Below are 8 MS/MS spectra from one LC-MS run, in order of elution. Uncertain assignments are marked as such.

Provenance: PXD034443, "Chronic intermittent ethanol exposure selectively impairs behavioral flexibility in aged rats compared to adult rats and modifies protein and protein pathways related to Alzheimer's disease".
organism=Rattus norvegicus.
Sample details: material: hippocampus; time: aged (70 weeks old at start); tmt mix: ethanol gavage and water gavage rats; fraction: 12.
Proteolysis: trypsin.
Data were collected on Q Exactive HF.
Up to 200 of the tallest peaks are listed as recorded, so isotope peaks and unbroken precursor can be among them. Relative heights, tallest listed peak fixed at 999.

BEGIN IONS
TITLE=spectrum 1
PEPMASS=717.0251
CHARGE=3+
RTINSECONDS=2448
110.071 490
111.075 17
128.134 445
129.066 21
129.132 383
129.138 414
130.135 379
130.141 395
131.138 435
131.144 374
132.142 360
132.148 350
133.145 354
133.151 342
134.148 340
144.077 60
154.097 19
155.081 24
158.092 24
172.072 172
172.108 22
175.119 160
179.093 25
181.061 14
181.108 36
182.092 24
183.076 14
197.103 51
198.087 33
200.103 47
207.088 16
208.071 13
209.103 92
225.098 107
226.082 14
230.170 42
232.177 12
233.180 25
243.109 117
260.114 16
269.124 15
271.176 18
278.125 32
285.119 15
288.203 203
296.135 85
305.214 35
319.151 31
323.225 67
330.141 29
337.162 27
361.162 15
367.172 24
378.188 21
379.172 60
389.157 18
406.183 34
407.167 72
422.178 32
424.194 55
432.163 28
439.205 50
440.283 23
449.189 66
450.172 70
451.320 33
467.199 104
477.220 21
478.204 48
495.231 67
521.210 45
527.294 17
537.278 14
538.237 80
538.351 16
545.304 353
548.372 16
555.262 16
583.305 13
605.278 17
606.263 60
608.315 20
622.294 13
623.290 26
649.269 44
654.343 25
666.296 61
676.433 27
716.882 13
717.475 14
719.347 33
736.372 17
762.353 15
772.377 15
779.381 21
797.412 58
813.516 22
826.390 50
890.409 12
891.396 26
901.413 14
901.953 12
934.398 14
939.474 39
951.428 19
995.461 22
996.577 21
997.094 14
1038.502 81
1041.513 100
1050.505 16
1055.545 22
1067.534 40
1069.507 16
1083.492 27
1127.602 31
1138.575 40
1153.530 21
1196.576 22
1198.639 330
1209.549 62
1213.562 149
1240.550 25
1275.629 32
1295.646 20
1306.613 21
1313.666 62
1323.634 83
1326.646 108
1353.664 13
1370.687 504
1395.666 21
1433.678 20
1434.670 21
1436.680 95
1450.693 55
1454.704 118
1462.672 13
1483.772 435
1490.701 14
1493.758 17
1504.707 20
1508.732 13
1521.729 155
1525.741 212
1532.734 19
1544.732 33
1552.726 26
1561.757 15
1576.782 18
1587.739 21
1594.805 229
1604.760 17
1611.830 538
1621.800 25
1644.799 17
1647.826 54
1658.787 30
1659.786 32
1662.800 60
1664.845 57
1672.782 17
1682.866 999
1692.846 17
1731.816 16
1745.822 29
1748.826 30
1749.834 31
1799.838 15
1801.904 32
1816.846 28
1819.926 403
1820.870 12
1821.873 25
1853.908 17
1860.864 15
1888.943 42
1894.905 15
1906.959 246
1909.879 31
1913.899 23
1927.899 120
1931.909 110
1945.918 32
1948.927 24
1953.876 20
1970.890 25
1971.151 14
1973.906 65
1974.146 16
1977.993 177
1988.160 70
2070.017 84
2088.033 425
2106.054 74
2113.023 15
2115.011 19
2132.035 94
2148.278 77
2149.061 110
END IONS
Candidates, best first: no reliable match

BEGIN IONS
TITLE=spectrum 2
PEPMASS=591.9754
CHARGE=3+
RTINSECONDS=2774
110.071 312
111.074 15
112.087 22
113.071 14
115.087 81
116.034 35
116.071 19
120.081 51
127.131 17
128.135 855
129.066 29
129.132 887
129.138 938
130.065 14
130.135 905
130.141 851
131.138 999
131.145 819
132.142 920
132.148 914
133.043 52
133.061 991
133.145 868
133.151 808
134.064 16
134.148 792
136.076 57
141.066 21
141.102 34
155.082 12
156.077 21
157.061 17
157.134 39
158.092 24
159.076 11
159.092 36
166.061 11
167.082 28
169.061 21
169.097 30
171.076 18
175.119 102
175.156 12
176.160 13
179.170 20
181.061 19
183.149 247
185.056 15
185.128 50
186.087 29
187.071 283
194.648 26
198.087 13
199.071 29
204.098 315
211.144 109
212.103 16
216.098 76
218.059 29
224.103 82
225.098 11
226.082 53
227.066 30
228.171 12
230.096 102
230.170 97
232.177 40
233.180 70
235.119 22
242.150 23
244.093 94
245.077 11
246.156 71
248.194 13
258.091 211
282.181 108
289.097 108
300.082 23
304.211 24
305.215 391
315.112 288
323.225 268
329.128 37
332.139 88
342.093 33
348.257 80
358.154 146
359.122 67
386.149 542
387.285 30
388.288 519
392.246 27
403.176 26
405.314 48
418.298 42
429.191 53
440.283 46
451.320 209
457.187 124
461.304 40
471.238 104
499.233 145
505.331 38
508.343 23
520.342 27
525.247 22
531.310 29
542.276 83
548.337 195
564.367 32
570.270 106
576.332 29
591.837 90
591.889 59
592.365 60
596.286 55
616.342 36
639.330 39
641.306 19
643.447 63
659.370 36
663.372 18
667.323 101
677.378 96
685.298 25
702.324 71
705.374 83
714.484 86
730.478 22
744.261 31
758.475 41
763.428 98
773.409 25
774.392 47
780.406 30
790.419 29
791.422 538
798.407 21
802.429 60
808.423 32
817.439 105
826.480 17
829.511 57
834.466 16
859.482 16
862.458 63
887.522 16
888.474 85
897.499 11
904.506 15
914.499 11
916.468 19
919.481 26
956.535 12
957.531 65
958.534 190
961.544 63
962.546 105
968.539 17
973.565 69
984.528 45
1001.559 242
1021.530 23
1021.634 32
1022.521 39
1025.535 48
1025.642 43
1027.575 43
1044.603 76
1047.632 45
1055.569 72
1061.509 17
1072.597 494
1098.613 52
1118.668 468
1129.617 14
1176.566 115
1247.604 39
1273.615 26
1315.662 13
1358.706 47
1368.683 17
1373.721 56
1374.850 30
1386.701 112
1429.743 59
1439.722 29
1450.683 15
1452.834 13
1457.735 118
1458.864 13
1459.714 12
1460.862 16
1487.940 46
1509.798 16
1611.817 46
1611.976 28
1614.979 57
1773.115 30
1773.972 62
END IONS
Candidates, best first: unassigned

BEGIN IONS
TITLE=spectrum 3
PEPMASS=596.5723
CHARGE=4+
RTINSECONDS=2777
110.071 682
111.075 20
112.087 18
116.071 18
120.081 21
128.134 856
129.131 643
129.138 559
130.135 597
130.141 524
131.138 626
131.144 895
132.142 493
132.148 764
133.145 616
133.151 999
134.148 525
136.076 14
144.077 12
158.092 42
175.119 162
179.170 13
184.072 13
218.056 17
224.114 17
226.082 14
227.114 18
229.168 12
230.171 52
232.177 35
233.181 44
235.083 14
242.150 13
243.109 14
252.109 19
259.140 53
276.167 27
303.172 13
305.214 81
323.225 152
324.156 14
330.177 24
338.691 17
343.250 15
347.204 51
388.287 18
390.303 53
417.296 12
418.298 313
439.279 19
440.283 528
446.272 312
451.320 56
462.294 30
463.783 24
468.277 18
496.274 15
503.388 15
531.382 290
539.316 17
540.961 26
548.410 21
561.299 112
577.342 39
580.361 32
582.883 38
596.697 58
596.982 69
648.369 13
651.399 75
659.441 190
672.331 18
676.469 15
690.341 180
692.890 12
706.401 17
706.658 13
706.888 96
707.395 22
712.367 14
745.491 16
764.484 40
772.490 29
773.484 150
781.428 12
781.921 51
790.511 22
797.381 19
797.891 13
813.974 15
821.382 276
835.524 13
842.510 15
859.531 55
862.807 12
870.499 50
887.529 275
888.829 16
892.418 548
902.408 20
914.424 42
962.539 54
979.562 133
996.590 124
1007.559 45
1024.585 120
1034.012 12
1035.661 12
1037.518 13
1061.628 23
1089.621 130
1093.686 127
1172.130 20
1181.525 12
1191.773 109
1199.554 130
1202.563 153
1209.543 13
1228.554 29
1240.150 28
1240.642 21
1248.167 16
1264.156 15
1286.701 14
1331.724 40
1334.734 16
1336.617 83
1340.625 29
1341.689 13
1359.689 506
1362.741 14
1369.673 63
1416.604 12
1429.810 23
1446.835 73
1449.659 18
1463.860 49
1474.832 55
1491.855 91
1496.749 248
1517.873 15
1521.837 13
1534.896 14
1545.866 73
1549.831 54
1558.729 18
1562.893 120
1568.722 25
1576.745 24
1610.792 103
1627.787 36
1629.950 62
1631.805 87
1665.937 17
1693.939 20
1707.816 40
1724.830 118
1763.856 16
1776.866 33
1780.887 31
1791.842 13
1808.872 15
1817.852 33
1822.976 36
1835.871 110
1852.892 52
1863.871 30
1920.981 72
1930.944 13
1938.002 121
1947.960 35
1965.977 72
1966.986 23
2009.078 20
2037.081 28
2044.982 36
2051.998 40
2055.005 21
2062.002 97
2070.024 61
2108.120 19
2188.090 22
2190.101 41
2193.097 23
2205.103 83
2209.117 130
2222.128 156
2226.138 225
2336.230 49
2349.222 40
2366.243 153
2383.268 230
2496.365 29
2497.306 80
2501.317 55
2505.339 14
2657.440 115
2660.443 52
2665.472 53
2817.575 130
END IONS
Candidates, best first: no confident match

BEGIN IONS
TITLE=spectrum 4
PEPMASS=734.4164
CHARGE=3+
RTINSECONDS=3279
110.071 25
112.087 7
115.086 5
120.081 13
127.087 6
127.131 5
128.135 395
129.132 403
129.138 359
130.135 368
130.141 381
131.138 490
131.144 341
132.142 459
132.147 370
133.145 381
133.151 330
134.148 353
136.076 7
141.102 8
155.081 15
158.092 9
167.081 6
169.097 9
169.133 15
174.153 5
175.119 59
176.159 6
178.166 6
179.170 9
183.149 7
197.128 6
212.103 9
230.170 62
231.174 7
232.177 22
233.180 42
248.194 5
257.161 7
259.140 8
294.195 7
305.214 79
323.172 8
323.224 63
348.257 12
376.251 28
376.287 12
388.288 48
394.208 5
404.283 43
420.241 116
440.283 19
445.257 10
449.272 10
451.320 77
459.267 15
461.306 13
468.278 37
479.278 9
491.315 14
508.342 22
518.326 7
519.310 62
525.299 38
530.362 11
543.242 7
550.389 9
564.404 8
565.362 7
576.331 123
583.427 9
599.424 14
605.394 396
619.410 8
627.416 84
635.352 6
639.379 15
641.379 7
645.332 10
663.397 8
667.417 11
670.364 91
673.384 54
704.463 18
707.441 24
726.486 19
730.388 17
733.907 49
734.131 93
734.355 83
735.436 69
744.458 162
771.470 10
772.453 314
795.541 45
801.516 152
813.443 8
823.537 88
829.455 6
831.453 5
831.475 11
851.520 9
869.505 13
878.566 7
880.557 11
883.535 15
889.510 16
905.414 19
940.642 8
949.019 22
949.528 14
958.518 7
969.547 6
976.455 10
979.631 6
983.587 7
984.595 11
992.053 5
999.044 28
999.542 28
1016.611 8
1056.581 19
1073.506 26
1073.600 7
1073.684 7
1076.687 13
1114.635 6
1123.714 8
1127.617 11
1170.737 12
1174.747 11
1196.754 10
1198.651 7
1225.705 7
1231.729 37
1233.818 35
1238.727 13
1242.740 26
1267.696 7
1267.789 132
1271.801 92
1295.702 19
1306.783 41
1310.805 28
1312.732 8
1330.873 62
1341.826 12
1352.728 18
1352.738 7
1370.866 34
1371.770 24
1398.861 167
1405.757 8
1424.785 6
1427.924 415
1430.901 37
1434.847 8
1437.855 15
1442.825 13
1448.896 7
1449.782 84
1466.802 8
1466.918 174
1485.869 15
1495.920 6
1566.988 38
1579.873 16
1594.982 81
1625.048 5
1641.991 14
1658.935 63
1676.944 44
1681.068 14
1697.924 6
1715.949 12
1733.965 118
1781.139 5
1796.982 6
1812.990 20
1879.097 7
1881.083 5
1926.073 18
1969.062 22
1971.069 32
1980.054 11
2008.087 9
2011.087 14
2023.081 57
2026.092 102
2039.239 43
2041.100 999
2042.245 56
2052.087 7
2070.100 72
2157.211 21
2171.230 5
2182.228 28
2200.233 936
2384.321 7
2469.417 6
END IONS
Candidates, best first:
  [TMTpro]-YGPLPGPAASRPVTSGLTR, 90%
Calculated monoisotopic mass: 2200.2289 Da | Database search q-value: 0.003 | Source protein: Protein transport protein sec16 (Sec16a, A0A8I5ZTA3)
Annotation:
| m/z | ion |
|---|---|
| 131.14 | tag reporter |
| 132.14 | tag reporter |
| 129.13 | tag reporter |
| 128.14 | tag reporter |
| 133.15 | tag reporter |
| 130.14 | tag reporter |
| 132.15 | tag reporter |
| 130.14 | tag reporter |
| 129.14 | tag reporter |
| 134.15 | tag reporter |
| 131.14 | tag reporter |
| 133.15 | tag reporter |
| 1733.97 | y18 |
| 1449.78 | y15-NH3 |
| 305.21 | cleaved tag |
| 1658.94 | y17-H2O |
| 175.12 | y1 |
| 1676.94 | y17 |
| 525.30 | b2 |
| 468.28 | b1 |
| 1371.77 | b11 |
| 1812.99 | b16 |
| 1295.70 | y13-NH3 |
| 440.28 | a1 |
| 1056.58 | y10-NH3 |
| 1352.73 | y14-NH3 |
| 1926.07 | b17 |
| 889.51 | b6 |
| 1715.95 | y18-H2O |
| 1127.62 | y11-NH3 |
| 158.09 | y1-NH3 |
| 259.14 | y2-NH3 |
| 813.44 | y8-NH3 |
| 1466.80 | y15 |
| 1312.73 | y13 |
| 112.09 | immonium R-NH3 |
| 1073.60 | y10 |
| 136.08 | immonium Y |
| 1198.65 | y12-NH3 |
| 969.55 | y9-NH3 |
| 127.13 | tag reporter |
Further peaks fit a co-eluting peptide: [TMTpro]-DVGPVPPK[TMTpro]PVPGK[TMTpro]/3 at m/z 733.79, with y1 451.32, y2 508.34, b2 519.31, b3 576.33, y3 605.39, b4 673.38, y4 704.46, b5 772.45, y5 801.52, b6 869.51, y6 1233.82, y7 1330.87, b8 1398.86, y8 1427.92, b9 1495.92, b10 1594.98, y11 1681.07

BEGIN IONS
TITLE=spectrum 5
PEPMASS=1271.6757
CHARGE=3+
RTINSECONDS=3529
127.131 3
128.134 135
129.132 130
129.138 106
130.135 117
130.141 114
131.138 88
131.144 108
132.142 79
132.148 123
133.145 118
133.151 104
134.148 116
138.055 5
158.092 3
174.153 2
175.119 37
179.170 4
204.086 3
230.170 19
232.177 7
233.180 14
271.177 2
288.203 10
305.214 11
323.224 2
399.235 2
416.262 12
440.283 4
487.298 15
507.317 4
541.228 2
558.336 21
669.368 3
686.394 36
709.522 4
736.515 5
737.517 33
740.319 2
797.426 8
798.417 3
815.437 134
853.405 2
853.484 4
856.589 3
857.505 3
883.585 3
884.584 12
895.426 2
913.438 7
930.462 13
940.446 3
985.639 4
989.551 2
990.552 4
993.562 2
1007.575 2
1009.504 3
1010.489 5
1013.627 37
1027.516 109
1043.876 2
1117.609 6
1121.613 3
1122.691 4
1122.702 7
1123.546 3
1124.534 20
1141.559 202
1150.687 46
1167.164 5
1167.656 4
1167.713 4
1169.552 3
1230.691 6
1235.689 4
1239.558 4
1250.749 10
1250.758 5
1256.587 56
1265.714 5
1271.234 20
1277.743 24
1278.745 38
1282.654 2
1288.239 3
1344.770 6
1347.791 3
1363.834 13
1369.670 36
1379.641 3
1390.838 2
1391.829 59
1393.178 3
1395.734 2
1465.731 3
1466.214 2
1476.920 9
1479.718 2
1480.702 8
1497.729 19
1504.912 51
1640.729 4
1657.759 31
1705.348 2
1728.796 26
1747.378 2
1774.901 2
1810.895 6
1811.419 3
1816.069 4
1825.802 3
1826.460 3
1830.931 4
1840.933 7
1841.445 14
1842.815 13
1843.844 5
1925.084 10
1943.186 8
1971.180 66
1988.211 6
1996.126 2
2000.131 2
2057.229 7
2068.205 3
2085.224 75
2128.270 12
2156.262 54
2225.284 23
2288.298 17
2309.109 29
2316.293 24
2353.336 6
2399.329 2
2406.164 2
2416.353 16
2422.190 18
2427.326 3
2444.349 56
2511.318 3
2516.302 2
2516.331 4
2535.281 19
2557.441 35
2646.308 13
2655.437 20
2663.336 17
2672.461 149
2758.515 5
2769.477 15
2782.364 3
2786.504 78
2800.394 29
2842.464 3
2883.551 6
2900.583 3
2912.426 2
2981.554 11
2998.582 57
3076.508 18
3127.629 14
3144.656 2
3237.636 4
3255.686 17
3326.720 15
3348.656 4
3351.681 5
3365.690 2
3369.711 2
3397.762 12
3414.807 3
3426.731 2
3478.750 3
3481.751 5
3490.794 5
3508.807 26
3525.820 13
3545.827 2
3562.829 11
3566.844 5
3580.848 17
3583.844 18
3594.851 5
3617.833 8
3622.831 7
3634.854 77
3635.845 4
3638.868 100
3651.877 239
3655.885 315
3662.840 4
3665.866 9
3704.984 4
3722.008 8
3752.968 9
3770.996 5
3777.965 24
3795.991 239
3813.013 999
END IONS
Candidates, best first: no confident match

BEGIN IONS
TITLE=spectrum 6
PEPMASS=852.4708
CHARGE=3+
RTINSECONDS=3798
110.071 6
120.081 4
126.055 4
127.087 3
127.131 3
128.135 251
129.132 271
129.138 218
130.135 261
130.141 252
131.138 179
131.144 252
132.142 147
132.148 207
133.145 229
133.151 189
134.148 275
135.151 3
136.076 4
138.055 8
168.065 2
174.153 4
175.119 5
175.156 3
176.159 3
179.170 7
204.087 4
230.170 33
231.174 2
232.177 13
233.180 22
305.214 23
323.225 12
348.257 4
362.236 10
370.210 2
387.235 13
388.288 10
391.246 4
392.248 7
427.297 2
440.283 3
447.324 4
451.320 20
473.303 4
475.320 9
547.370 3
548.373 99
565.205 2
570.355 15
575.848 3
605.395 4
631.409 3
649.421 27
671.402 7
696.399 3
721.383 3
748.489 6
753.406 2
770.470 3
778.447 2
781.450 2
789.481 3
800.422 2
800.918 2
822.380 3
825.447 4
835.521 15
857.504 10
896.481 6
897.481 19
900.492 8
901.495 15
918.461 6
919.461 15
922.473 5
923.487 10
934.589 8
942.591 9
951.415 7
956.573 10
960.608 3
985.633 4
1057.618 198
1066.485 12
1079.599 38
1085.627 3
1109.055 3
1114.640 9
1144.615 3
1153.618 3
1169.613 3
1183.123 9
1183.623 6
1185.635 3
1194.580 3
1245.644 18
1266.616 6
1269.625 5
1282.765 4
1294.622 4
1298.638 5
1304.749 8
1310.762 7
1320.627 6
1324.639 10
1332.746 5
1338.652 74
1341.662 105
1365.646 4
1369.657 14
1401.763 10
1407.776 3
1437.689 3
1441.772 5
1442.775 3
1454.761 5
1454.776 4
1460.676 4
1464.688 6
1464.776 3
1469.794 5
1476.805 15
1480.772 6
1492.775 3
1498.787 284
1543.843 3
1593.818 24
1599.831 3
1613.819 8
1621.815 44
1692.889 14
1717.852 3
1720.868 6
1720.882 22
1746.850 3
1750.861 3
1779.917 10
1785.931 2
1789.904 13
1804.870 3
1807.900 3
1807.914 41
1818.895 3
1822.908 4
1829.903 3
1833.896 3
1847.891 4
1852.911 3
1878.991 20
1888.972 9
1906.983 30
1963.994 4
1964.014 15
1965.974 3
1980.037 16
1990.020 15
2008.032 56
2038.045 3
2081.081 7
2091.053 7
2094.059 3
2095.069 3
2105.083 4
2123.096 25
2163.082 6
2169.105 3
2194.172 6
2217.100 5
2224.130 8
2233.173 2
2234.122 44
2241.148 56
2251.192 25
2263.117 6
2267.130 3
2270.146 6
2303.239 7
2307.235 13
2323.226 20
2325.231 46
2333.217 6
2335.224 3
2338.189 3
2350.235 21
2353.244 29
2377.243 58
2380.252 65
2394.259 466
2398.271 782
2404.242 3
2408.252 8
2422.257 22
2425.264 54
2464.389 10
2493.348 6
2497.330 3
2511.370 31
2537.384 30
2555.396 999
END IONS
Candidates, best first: no confident match

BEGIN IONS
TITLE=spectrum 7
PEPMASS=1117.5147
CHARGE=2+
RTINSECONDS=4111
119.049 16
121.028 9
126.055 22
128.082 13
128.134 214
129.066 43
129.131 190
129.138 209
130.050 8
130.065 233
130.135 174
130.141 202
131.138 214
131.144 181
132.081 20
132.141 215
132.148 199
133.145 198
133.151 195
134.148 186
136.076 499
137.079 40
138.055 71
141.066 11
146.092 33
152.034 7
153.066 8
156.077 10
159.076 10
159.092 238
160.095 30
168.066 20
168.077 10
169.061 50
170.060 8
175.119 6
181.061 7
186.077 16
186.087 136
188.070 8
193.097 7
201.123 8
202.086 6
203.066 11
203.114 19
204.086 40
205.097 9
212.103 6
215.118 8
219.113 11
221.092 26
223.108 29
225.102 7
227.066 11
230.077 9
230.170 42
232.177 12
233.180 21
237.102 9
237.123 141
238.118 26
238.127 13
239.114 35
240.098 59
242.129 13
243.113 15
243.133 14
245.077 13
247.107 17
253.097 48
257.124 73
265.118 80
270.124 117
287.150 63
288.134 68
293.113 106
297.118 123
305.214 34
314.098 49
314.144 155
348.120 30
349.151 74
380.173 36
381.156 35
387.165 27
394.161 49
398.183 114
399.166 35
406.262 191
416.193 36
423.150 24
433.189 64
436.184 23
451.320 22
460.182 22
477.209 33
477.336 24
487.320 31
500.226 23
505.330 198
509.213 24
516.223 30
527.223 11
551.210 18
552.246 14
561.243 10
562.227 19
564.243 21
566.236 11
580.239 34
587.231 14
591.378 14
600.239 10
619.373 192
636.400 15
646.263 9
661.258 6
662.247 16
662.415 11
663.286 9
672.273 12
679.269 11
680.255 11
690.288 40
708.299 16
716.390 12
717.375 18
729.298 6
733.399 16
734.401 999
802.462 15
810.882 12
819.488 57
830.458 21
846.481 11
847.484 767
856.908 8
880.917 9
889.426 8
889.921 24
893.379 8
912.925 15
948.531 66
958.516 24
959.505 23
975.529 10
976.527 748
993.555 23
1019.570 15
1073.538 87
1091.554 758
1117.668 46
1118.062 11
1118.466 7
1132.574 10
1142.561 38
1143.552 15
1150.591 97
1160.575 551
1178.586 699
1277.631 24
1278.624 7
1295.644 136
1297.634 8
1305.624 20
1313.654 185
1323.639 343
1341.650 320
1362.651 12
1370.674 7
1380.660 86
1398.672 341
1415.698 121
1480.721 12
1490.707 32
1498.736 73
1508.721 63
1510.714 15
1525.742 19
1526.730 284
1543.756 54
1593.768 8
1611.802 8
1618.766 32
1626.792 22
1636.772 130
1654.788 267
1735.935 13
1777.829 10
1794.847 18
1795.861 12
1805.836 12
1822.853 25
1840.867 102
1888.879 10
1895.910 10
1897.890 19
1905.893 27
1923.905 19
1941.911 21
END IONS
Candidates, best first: no reliable match

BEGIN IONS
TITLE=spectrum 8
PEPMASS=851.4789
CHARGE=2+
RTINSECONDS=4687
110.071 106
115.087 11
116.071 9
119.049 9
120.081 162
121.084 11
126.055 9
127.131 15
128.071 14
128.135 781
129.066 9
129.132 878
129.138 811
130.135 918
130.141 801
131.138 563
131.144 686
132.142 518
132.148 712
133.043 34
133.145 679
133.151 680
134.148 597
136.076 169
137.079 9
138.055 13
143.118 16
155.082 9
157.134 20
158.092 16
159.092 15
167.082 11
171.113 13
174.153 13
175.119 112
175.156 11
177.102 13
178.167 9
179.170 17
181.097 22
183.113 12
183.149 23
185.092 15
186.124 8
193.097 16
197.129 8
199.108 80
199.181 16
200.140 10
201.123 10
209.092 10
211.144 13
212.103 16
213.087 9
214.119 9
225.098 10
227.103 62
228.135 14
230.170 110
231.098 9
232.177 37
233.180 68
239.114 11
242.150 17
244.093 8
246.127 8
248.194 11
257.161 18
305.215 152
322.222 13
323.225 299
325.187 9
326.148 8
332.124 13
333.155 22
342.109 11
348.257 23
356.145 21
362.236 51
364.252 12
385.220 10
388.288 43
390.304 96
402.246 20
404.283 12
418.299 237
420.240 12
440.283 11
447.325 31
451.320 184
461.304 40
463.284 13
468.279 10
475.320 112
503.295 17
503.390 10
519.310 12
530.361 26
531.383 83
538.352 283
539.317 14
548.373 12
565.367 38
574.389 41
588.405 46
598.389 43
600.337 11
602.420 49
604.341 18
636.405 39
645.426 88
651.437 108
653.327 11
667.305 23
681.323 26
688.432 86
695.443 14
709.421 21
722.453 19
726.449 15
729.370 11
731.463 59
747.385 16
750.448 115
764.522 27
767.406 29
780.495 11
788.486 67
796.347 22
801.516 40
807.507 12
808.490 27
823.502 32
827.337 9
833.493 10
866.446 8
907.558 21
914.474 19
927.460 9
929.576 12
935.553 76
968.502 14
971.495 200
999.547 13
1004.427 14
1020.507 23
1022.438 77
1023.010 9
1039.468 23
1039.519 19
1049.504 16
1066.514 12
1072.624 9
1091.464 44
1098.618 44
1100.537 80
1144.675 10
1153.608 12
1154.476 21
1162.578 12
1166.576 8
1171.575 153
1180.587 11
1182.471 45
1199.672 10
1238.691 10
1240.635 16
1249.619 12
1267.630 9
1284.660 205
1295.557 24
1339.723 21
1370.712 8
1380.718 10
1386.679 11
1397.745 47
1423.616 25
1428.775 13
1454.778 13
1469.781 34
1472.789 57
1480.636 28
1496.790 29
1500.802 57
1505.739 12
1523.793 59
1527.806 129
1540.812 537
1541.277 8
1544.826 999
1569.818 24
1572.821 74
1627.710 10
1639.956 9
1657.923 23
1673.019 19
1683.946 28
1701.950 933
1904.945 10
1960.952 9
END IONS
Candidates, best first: none found